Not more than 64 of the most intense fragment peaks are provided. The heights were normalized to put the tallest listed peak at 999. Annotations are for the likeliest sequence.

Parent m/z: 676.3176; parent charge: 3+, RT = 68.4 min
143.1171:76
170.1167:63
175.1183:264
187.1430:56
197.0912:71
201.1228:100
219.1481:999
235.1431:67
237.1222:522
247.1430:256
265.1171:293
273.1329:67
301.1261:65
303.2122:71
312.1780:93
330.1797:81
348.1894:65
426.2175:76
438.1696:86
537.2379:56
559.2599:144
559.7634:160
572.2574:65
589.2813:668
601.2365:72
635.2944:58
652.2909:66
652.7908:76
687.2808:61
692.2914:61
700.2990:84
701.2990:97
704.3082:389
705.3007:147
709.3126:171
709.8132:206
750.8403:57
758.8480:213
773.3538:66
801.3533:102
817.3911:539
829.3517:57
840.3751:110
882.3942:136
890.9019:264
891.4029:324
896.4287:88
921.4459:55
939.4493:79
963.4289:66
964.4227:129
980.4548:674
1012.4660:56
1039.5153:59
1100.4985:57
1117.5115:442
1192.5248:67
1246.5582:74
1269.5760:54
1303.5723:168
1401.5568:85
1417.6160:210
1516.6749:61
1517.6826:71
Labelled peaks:
175.1183 y1
312.1780 y2
426.2175 y3
589.2813 y4
704.3082 y5
817.3911 y6
980.4548 y7
1117.5115 y8
559.2599 y8^2
1246.5582 y9
1303.5723 y10
652.2909 y10^2
1417.6160 y11
709.3126 y11^2
1516.6749 y12
758.8480 y12^2
840.3751 y13^2
890.9019 y14^2
247.1430 b2
348.1894 b3
572.2574 y4-NH3
687.2808 y5-NH3
963.4289 y7-NH3
882.3942 y14-NH3^2
330.1797 b3-H2O
219.1481 a2
201.1228 VT internal
237.1222 TY-CO internal
265.1171 TY internal
273.1329 HY-CO internal
301.1261 HY internal
438.1696 NGEH internal
559.7634 y8^2+i
652.7908 y10^2+i
709.8132 y11^2+i
891.4029 y14^2+i
1517.6826 y12+i
Leading candidate: FVTYVNGEHYIDYNHR (high)
Modifications: none; Molecular formula: C93H127N25O27; Calculated monoisotopic mass: 2025.9333 Da; Error: -1.2 ppm; Matched intensity: 81%; Cleavages seen: 14 of 15; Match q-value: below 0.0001; Precursor neutral mass: 2025.931 Da

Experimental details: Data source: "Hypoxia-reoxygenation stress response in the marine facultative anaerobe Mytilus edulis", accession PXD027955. Species of origin: Mytilus edulis. Conditions of this sample: material: digestive gland mitochondria; extract: phosphoprotein enrichment; treatment: normoxic control. Peptides were generated by digestion with trypsin. Run on Q Exactive.